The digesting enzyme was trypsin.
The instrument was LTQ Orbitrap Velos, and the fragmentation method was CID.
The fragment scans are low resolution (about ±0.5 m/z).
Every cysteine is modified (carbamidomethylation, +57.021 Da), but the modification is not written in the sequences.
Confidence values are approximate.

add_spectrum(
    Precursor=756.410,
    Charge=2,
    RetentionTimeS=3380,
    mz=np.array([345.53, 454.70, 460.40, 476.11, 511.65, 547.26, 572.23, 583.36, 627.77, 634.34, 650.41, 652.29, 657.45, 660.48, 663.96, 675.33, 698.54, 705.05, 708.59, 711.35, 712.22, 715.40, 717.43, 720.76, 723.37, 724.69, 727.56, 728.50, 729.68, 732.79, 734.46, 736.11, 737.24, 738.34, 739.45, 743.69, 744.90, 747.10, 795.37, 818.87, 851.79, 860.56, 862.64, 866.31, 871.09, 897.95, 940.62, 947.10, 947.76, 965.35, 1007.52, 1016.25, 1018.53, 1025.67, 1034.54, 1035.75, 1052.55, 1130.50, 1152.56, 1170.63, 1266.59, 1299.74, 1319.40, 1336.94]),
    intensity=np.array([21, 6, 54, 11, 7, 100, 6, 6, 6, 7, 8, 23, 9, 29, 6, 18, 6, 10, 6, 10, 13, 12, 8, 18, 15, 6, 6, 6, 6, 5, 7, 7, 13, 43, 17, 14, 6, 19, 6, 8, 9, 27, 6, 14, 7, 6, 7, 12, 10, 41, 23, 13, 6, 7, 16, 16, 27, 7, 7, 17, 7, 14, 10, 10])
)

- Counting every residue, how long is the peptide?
  13 residues in total.

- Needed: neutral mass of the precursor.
  Take the m/z, subtract 1.00728, multiply what remains by 2, and you get 1510.805 Da.

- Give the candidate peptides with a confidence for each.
  #1 LVEYFVTLSDGLR	0.99

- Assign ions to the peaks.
  460.40: y4
547.26: y5
660.48: y6
860.56: y8
1007.52: y9
1170.63: y10
1299.74: y11
650.41: y11(2+)
652.29: b5
965.35: b8
1052.55: b9
1152.56: y10-H2O
634.34: b5-H2O
1034.54: b9-H2O